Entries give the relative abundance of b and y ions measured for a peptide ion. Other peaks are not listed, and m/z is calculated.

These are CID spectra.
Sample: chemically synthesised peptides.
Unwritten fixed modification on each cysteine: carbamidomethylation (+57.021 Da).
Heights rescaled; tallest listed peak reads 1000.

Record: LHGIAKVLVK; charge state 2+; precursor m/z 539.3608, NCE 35
    246.1812,31 <y_2>
    251.1503,463 <b_2>
    308.1717,89 <b_3>
    329.2365,21 <y_6(2+)>
    359.2653,28 <y_3>
    416.7738,18 <b_8(2+)>
    421.2558,102 <b_4>
    458.3337,49 <y_4>
    466.3080,82 <b_9(2+)>
    482.8188,310 <y_9(2+)>
    492.2929,59 <b_5>
    586.4286,47 <y_5>
    620.3879,15 <b_6>
    657.4658,173 <y_6>
    719.4563,38 <b_7>
    770.5499,68 <y_7>
    827.5713,1000 <y_8>
    832.5403,82 <b_8>
    931.6088,203 <b_9>
    964.6302,2 <y_9>

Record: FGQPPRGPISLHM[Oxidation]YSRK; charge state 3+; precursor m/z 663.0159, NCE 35
    205.0972,24 <b_2>
    277.1583,7 <y_4(2+)>
    303.2139,24 <y_2>
    333.1557,92 <b_3>
    342.1848,18 <b_6(2+)>
    350.6760,12 <y_5(2+)>
    370.6956,17 <b_7(2+)>
    390.2459,35 <y_3>
    419.2054,156 <y_6(2+)>
    419.2219,156 <b_8(2+)>
    430.2085,8 <b_4>
    519.2635,88 <y_8(2+)>
    519.2800,88 <b_10(2+)>
    527.2612,23 <b_5>
    553.3093,243 <y_4>
    575.8055,103 <y_9(2+)>
    575.8220,103 <b_11(2+)>
    624.3319,52 <y_10(2+)>
    644.3515,394 <b_12(2+)>
    652.8427,57 <y_11(2+)>
    683.3624,31 <b_6>
    700.3447,191 <y_5>
    717.8692,152 <b_13(2+)>
    730.8932,21 <y_12(2+)>
    740.3839,62 <b_7>
    779.4196,102 <y_13(2+)>
    799.4008,34 <b_14(2+)>
    827.9459,1000 <y_14(2+)>
    837.4036,138 <y_6>
    837.4366,138 <b_8>
    891.9752,25 <y_15(2+)>
    920.4860,146 <y_16(2+)>
    920.9674,146 <b_16(2+)>
    950.4877,142 <y_7>
    950.5207,142 <b_9>
    1037.5197,80 <y_8>
    1037.5527,80 <b_10>
    1150.6038,207 <y_9>
    1150.6367,207 <b_11>
    1287.6957,5 <b_12>
    1304.6780,2 <y_11>
    1684.8264,1 <b_15>

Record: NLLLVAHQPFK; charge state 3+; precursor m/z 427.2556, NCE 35
    147.1128,2 <y_1>
    196.1206,1 <y_3(2+)>
    228.1343,99 <b_2>
    260.1499,1 <y_4(2+)>
    294.1812,1 <y_2>
    328.6794,4 <y_5(2+)>
    341.2183,38 <b_3>
    364.1979,19 <y_6(2+)>
    381.2371,3 <b_7(2+)>
    391.2340,5 <y_3>
    413.7321,39 <y_7(2+)>
    445.2664,1 <b_8(2+)>
    454.3024,6 <b_4>
    470.2742,146 <y_8(2+)>
    519.2925,5 <y_4>
    526.8162,1000 <y_9(2+)>
    553.3708,2 <b_5>
    567.3269,7 <b_10(2+)>
    583.3582,36 <y_10(2+)>
    624.4079,2 <b_6>
    656.3515,1 <y_5>
    727.3886,4 <y_6>
    761.4669,1 <b_7>
    826.4570,1 <y_7>
    889.5254,1 <b_8>

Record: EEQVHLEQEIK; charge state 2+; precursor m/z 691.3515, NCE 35
    259.0925,16 <b_2>
    260.1969,143 <y_2>
    368.6848,6 <b_6(2+)>
    380.2160,10 <y_6(2+)>
    387.1510,116 <b_3>
    389.2395,26 <y_3>
    433.2061,5 <b_7(2+)>
    448.7455,78 <y_7(2+)>
    486.2195,41 <b_4>
    497.2354,16 <b_8(2+)>
    498.2797,30 <y_8(2+)>
    517.2980,128 <y_4>
    561.7567,51 <b_9(2+)>
    562.3090,128 <y_9(2+)>
    618.2988,92 <b_10(2+)>
    623.2784,148 <b_5>
    626.8303,127 <y_10(2+)>
    646.3406,306 <y_5>
    736.3624,184 <b_6>
    759.4247,419 <y_6>
    865.4050,151 <b_7>
    896.4836,1000 <y_7>
    993.4636,75 <b_8>
    995.5520,256 <y_8>
    1122.5062,371 <b_9>
    1123.6106,121 <y_9>
    1235.5902,218 <b_10>
    1252.6532,2 <y_10>

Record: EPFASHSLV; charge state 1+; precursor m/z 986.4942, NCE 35
    374.1711,1 <b_3>
    445.2082,2 <b_4>
    455.2613,174 <y_4>
    532.2402,14 <b_5>
    542.2933,152 <y_5>
    613.3304,249 <y_6>
    669.2991,223 <b_6>
    756.3311,330 <b_7>
    760.3988,253 <y_7>
    857.4516,449 <y_8>
    869.4152,1000 <b_8>

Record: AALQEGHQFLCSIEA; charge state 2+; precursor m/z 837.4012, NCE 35
    256.1656,1 <b_3>
    332.1816,12 <y_3>
    354.1772,1 <b_7(2+)>
    384.2242,6 <b_4>
    419.2137,26 <y_4>
    513.2667,14 <b_5>
    548.2827,77 <b_10(2+)>
    570.2882,5 <b_6>
    579.2443,94 <y_5>
    581.2715,2 <y_10(2+)>
    628.2980,165 <b_11(2+)>
    645.7928,3 <y_11(2+)>
    671.8141,352 <b_12(2+)>
    692.3284,57 <y_6>
    707.3471,16 <b_7>
    709.8221,10 <y_12(2+)>
    728.3561,252 <b_13(2+)>
    766.3641,19 <y_13(2+)>
    792.8774,1000 <b_14(2+)>
    801.8827,3 <y_14(2+)>
    967.4553,7 <y_8>
    982.4741,93 <b_9>
    1095.5582,329 <b_10>
    1104.5143,2 <y_9>
    1161.5358,19 <y_10>
    1255.5889,214 <b_11>
    1290.5784,8 <y_11>
    1342.6208,63 <b_12>
    1418.6368,3 <y_12>
    1455.7050,144 <b_13>